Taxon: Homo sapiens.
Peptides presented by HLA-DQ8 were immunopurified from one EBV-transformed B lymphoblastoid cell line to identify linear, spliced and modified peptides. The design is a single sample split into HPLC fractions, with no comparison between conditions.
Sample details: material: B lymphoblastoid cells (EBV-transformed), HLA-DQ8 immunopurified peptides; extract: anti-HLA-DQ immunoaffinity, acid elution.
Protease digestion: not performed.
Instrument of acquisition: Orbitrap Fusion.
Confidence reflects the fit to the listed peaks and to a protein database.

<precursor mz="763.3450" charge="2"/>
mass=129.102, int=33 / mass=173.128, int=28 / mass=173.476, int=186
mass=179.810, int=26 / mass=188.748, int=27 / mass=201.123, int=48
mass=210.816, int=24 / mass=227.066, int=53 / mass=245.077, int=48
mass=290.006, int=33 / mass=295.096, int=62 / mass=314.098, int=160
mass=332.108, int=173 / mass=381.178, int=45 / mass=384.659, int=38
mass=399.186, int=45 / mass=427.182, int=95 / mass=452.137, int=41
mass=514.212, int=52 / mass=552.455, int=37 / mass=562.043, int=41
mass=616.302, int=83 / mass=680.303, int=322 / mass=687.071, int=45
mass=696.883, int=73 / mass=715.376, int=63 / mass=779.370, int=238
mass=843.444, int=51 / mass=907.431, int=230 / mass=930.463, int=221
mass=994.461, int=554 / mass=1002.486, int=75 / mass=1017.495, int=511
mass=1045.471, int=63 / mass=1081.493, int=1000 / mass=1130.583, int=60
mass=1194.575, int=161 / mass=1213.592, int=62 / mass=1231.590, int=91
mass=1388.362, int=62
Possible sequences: {"EDSLSSQVRTQM[Oxidation]E": "secure, 99%"}
Modifications: oxidation on M12
Calculated monoisotopic mass: 1524.6726 Da
Matched intensity: 82%
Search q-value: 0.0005
Species: Homo sapiens
Precursor neutral mass: 1524.675 Da
Ions assigned: {"173.128": "internal SL-CO", "201.123": "internal SL", "227.066": "b2-H2O+", "245.077": "b2+", "295.096": "y2+", "314.098": "b3-H2O+", "332.108": "b3+", "427.182": "b4-H2O+", "514.212": "b5-H2O+", "616.302": "b11++", "680.303": "y5+", "715.376": "y6-CH4SO+", "779.370": "y6+", "907.431": "y7+", "930.463": "y8-CH4SO+", "994.461": "y8+", "1002.486": "b9+", "1017.495": "y9-CH4SO+", "1081.493": "y9+", "1130.583": "y10-CH4SO+", "1194.575": "y10+", "1231.590": "b11+"}